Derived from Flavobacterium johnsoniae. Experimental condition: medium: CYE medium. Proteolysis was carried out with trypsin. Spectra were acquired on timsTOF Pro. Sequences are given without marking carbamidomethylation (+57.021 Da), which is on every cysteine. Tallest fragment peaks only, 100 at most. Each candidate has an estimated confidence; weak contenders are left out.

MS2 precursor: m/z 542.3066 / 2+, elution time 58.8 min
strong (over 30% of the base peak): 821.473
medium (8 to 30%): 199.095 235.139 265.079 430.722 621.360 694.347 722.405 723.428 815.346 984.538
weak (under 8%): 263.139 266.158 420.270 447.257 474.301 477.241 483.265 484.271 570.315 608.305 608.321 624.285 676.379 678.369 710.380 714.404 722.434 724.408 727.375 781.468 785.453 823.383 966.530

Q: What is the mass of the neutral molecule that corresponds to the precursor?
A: It is 1082.599 Da, since (m/z − 1.00728) × 2 gives that value.

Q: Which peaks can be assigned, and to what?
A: [(621.360, "y5"), (722.405, "y6"), (821.473, "y7"), (984.538, "y8"), (263.139, "b2"), (966.530, "y8-H2O"), (447.257, "int(VTFV)")]

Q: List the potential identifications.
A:
* VYVTFVVEK | 99%

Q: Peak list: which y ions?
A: y5, y6, y7 and y8.

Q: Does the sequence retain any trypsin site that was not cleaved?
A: Missed cleavages: none.

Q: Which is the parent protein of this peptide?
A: Outer membrane transport energization protein TonB (SAMN05444388_11110, A0A1M5T6L6), residues 204 to 212; number of other genes with the same peptide: 7.